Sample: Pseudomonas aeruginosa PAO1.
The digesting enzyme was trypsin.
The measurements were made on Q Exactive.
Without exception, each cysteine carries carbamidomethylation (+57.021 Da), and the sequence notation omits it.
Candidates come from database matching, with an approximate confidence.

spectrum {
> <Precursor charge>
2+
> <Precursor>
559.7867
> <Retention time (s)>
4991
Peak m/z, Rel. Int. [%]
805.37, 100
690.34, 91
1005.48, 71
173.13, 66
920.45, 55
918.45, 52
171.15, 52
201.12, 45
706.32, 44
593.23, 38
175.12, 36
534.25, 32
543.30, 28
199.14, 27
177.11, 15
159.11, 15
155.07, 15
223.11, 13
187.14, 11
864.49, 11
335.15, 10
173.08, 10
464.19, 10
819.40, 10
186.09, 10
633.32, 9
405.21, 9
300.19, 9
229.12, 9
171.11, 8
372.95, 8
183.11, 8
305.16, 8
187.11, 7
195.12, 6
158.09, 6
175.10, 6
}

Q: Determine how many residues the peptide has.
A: It has 10 residues.

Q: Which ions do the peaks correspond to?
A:
175.12,y1
405.21,y3
534.25,y4
633.32,y5
690.34,y6
805.37,y7
918.45,y8
1005.48,y9
201.12,b2
158.09,y1-NH3
183.11,b2-H2O
173.13,a2
229.12,int(ID)

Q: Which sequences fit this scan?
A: ISIDGVETER
Certainty: almost certain

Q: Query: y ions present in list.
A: y1, y3, y4, y5, y6, y7, y8 and y9.

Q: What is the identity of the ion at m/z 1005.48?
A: The ion at m/z 1005.48 is y9, corresponding to the last 9 residues (SIDGVETER), charge 1+.

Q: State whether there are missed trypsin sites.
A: No missed cleavages.